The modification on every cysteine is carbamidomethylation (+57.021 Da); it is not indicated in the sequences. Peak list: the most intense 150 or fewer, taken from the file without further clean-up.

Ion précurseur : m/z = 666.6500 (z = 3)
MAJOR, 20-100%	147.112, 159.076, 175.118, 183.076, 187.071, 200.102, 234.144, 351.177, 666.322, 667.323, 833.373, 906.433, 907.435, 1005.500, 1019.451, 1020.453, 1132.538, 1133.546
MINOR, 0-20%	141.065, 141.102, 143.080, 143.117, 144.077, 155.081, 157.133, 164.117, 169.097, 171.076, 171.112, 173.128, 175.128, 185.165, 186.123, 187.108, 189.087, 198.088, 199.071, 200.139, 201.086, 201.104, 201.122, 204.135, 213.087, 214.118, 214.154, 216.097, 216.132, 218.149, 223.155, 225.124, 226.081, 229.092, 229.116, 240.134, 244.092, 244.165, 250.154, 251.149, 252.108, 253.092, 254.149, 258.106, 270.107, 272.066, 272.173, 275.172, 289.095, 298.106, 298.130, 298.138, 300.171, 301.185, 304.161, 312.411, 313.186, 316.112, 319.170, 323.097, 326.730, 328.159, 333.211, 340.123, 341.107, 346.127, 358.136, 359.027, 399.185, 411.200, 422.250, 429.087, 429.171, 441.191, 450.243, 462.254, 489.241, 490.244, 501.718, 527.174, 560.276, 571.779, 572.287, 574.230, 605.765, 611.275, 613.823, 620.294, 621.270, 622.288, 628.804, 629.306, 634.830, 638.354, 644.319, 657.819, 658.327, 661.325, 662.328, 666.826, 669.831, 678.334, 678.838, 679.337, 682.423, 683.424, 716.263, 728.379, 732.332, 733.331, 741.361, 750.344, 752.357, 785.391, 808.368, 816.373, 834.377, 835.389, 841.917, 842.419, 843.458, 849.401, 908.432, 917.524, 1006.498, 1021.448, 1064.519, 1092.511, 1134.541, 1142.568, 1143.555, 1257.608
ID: DAENNVVNHVGVQCEVSK, probability 0.99
Modified residues: only the fixed ones
Elemental formula: C81H132N26O31S
Calculated monoisotopic mass: 1996.9273 Da
Matched intensity: 47%
Source protein: PAS domain-containing protein (PTTT1_LOCUS11908, A0A8J9TH90)
Observed mass: 1996.928 Da
Residues whose order the peaks leave open: D1-A2, N4-V6
Assignments: 147.11 y1, 234.14 y2, 333.21 y3, 462.25 y4, 622.29 y5, 750.34 y6, 849.40 y7, 906.43 y8, 1005.50 y9, 1142.57 y10, 571.78 y10(2+), 628.80 y11(2+), 678.33 y12(2+), 841.92 y15(2+), 187.07 b2, 316.11 b3, 1092.51 b10, 833.37 b15(2+), 216.13 y2-18, 732.33 y6-18, 620.29 y11-17(2+), 669.83 y12-17(2+), 298.11 b3-18, 527.17 b5-17, 159.08 a2, 169.10 internal-VS-18, 183.08 internal-AE-18, 186.12 internal-NV-28, 187.11 internal-VS, 201.09 internal-AE, 201.12 internal-EV-28, 214.12 internal-NV, 216.10 internal-EN-28, 226.08 internal-EN-18, 229.09 internal-NN, 229.12 internal-EV, 244.09 internal-EN, 252.11 internal-NH, 289.10 internal-QC, 313.19 internal-NVV, 328.16 internal-NNV, 340.12 internal-ENN-18, 351.18 internal-VNH, 358.14 internal-ENN, 429.17 internal-AENN, 450.24 internal-VVNH, 678.84 y12(2+) M+1, 679.34 y12(2+) M+2, 842.42 y15(2+) M+1, 907.44 y8 M+1, 908.43 y8 M+2, 1006.50 y9 M+1

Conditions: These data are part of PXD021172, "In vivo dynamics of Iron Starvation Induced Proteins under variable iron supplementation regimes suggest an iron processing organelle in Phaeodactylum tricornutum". Species sampled: Phaeodactylum tricornutum. Experimental condition: material: cells. The proteins underwent trypsin digestion. Spectra from Q Exactive Plus.